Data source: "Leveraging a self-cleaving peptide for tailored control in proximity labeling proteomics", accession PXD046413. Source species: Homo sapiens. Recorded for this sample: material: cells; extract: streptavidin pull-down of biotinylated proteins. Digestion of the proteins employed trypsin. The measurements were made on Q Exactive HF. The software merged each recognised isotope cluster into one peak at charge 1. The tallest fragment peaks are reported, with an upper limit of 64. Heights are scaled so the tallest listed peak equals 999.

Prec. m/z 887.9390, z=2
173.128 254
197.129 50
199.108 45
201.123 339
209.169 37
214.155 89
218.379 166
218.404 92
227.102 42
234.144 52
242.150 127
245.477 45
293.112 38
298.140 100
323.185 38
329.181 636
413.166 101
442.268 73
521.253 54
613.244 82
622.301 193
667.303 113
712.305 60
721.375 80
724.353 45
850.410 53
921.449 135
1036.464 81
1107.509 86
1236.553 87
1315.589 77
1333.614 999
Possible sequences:
#1 SLQLPEADAEVTASESK, 0.99
Modifications: none; Elemental formula: C74H123N19O31; Calculated mass: 1773.8632 Da; Precursor error: +0.1 ppm; Bond coverage: 12 of 16; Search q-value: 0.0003; Taxon: Homo sapiens; Observed mass: 1773.863 Da
Ion assignments:
y2: 234.144
y5: 521.253
y6: 622.301
y7: 721.375
y8: 850.410
y9: 921.449
y10: 1036.464
y11: 1107.509
y12: 1236.553
y13: 1333.614
y13(2+): 667.303
b2: 201.123
b3: 329.181
b4: 442.268
y13-18: 1315.589
a2: 173.128
internal-PE-28: 199.108
internal-LQ-28: 214.155
internal-PE: 227.102
internal-LQ: 242.150
internal-PEA: 298.140
internal-PEAD: 413.166
internal-PEADAE: 613.244